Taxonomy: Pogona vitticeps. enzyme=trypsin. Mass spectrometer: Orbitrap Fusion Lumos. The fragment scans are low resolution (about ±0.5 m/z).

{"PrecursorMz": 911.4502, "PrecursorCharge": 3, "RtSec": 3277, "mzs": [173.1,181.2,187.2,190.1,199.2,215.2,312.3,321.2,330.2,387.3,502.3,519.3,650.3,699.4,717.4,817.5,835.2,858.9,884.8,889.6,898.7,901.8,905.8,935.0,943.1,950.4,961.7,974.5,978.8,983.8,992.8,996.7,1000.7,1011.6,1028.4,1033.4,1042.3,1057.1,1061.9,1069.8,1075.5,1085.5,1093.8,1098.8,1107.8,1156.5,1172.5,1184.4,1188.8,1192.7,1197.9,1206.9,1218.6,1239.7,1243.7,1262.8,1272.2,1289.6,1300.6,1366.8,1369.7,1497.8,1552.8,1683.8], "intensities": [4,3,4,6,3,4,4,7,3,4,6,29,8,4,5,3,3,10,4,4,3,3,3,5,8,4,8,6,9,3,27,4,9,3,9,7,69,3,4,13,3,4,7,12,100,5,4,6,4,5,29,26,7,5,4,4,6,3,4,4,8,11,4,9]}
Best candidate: TITSQWKEEDATVARPAVVMPTMGN
Confidence: secure, 99%
Elemental formula: C117H190N32O39S2 | Theoretical neutral mass: 2731.3309 Da | Precursor error: -0.8 ppm | Intensity explained: 68% | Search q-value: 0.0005 | Neutral mass: 2731.329 Da | Order not shown by the fragments: T1-I2, T3-W6, K7-E8, E9-D10, T12-V13, P16-A17, P21-T22, G24-N25
What each peak is: 173.1 [y2-NH3], 187.2 [a2], 190.1 [y2], 215.2 [b2], 321.2 [y3], 502.3 [y5-NH3], 519.3 [y5], 650.3 [y6], 699.4 [b6-H2O], 717.4 [b6], 817.5 [a7], 858.9 [b15 2+], 943.1 [b17 2+], 974.5 [b8], 992.8 [b18 2+], 1042.3 [b19 2+], 1098.8 [b20-H2O 2+], 1107.8 [b20 2+], 1172.5 [y11], 1197.9 [b22-H2O 2+], 1206.9 [b22 2+], 1218.6 [b10], 1243.7 [y12], 1272.2 [b23 2+], 1289.6 [b11], 1497.8 [y15-NH3]